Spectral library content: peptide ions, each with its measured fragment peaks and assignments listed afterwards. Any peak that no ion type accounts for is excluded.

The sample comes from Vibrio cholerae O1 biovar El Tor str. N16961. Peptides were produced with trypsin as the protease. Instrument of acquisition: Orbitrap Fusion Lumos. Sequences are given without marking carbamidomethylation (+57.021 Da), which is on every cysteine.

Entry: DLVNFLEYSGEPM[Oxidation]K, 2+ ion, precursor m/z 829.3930
120.081 = 15 <imm F>
129.102 = 16 <y1-18>
130.086 = 11 <y1-17>
136.076 = 9 <imm Y>
147.113 = 25 <y1>
201.123 = 87 <a2>
214.119 = 17 <VN internal>
229.118 = 83 <b2>
234.124 = 13 <NF-28 internal>
245.096 = 16 <PM[Oxidation] internal>
262.118 = 20 <NF internal>
294.148 = 8 <y2>
327.203 = 40 <y3-64>
328.186 = 19 <b3>
361.187 = 10 <VNF internal>
373.191 = 8 <y3-18>
375.204 = 11 <NFL internal>
391.202 = 100 <y3>
442.232 = 9 <b4>
513.266 = 8 <y5-64>
572.271 = 8 <b5-17>
577.263 = 14 <y5>
589.301 = 15 <b5>
600.295 = 15 <y6-64>
664.300 = 21 <y6>
763.364 = 25 <y13-17(2+)>
827.360 = 25 <y7>
892.404 = 30 <y8-64>
938.393 = 7 <y8-18>
956.405 = 29 <y8>
1005.486 = 36 <y9-64>
1069.483 = 31 <y9>
1216.550 = 11 <y10>
1266.599 = 24 <y11-64>
1267.584 = 10 <b11>
1330.596 = 20 <y11>
ID confidence: almost certain

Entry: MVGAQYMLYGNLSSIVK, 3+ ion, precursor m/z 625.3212
101.071 = 12 <imm Q>
104.053 = 17 <imm M>
129.102 = 21 <y1-18>
130.086 = 9 <y1-17>
136.076 = 100 <imm Y>
147.113 = 24 <y1>
203.121 = 21 <a2>
215.139 = 21 <y4-17(2+)>
446.298 = 9 <y4>
487.237 = 10 <b5>
533.329 = 16 <y5>
650.292 = 19 <b6>
753.345 = 9 <a7>
760.450 = 12 <y7>
781.338 = 9 <b7>
817.483 = 52 <y8>
894.417 = 8 <b8>
980.550 = 32 <y9>
1093.625 = 21 <y10>
ID confidence: almost certain

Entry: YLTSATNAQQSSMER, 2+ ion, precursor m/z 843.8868
136.076 = 73 <imm Y>
175.119 = 33 <y1>
249.160 = 86 <a2>
277.155 = 52 <b2>
304.164 = 9 <y2>
360.194 = 10 <b3-18>
378.204 = 14 <b3>
522.237 = 16 <y4>
609.268 = 35 <y5>
737.322 = 41 <y6>
848.362 = 11 <y7-17>
865.385 = 58 <y7>
936.421 = 52 <y8>
1050.462 = 62 <y9>
1151.510 = 100 <y10>
1204.554 = 16 <y11-18>
1222.550 = 47 <y11>
1291.583 = 9 <y12-18>
1309.578 = 60 <y12>
1392.620 = 13 <y13-18>
1393.602 = 12 <y13-17>
1410.624 = 61 <y13>
ID confidence: highly likely

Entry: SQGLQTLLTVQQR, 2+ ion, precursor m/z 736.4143
101.071 = 34 <imm Q>
175.119 = 100 <y1>
216.098 = 67 <b2>
273.119 = 87 <b3>
431.235 = 31 <y3>
631.351 = 70 <y5>
744.437 = 92 <y6>
1086.629 = 98 <y9>
1256.730 = 67 <y11>
ID confidence: almost certain